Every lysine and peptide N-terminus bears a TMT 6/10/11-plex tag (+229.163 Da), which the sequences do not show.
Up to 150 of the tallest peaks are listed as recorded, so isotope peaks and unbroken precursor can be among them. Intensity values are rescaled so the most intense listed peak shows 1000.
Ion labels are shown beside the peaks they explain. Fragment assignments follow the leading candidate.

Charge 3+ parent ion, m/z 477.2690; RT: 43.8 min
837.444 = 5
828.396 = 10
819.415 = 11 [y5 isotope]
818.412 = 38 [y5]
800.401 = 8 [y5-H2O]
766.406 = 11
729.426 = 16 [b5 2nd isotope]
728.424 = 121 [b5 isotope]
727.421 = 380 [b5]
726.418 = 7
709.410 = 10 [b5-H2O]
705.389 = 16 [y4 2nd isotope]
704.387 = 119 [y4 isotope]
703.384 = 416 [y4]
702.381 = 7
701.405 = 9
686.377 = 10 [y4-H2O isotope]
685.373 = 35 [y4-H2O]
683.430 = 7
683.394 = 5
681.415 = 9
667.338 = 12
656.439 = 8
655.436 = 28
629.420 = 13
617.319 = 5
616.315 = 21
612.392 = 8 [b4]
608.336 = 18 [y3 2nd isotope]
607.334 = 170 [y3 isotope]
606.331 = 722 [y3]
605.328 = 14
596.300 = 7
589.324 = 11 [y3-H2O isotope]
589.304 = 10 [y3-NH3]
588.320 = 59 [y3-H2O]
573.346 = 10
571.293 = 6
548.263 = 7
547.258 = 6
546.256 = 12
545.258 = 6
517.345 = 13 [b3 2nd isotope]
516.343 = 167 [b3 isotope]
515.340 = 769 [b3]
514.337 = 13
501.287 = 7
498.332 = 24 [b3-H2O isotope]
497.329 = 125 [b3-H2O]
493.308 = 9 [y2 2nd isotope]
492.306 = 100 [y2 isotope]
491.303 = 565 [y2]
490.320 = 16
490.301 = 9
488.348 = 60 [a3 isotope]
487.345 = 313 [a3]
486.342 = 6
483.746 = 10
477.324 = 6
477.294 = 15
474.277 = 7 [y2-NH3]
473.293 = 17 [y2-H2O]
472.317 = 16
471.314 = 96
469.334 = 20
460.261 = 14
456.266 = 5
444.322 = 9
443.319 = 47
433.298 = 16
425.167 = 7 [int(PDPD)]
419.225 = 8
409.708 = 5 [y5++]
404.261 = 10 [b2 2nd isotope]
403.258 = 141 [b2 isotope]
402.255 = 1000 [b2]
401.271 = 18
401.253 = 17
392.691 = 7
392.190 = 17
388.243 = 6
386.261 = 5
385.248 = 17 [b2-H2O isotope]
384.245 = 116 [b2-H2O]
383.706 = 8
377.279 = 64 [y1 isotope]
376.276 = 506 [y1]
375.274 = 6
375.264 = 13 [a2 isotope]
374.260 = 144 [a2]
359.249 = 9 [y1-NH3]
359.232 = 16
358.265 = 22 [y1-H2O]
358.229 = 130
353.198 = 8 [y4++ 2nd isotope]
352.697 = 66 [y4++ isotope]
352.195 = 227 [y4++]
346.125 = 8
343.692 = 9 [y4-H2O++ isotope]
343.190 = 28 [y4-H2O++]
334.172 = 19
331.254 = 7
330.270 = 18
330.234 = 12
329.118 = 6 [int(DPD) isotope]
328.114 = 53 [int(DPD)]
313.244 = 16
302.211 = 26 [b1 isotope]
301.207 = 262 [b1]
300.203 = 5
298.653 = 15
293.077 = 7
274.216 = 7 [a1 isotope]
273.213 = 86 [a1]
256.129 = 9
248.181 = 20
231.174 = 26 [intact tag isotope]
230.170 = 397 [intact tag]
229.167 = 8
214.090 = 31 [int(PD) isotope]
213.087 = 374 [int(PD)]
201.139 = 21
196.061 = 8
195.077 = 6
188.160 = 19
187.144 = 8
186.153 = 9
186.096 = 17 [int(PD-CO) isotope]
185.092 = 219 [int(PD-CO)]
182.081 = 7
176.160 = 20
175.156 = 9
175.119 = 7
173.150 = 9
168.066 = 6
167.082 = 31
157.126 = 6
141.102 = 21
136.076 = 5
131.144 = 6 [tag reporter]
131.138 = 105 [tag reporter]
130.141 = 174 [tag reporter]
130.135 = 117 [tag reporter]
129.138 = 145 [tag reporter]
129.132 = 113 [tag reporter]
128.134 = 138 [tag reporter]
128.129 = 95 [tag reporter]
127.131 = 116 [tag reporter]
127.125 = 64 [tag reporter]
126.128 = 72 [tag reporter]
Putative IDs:
  ATIPDPDDK, probability 99%
Modifications: only the fixed ones | Monoisotopic mass: 1428.7866 Da | Matched intensity: 89% | Backbone bonds with an ion: 8 of 8 | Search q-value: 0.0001 | From protein: Calreticulin (Calr, P29413) | Organism: Drosophila melanogaster | Order not shown by the fragments: none

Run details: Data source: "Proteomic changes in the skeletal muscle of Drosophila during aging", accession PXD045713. Sampled organism(s): Drosophila melanogaster. The sample: run type: fraction series; strain: w1118; material: thorax (skeletal muscle), male; mixed conditions: age 1 week and 8 weeks; fraction: 6. Proteolytic enzyme: trypsin. Instrument: Orbitrap Fusion, HCD.